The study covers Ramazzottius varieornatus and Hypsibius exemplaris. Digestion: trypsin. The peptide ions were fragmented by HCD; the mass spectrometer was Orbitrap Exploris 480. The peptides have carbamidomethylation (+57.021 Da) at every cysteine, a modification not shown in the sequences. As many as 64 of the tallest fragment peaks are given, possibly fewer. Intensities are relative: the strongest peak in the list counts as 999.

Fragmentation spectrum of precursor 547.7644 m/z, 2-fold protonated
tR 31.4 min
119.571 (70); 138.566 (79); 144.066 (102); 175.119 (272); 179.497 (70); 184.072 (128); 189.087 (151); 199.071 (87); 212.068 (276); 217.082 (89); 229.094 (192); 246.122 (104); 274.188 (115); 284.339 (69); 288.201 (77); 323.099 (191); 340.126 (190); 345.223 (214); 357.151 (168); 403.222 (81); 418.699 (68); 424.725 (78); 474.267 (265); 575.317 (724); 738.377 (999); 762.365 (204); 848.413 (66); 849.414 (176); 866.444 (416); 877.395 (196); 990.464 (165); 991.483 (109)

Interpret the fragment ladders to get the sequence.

Converting the precursor at m/z 547.7644 (2+) to neutral mass gives 1093.514 Da.

y ladder as read from the C-terminus, with water plus a proton (19.018) as the base:
y1 175.119: +156.101 = R
y2 274.188: +99.069 = V
y3 345.223: +71.035 = A
y4 474.267: +129.044 = E
y5 575.317: +101.050 = T
y6 738.377: +163.060 = Y
y7 866.444: +128.067 = Q
End of the y ladder to MH+: 228.08 = a gap consistent with M + P, or N + N

b-ion ladder, read starting at the N-terminus, from a single proton (1.007):
b2 229.094: +228.087 = a gap consistent with M + P, or N + N
b3 357.151: +128.057 = Q

That gives <228.087>QYTEAVR; these steps do not settle the rest.

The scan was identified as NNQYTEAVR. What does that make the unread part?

Gap 228.087 -> NN (228.086)
Its calculated mass is 1093.515 Da, and the precursor gives 1093.514.

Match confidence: 0.99
Ions assigned: y1 = 175.119; b2-NH3 = 212.068; b2 = 229.094; y2 = 274.188; b3-NH3 = 340.126; y3 = 345.223; b3 = 357.151; y7-H2O++ = 424.725; y4 = 474.267; y5 = 575.317; y6 = 738.377; y7-H2O = 848.413; y7-NH3 = 849.414; y7 = 866.444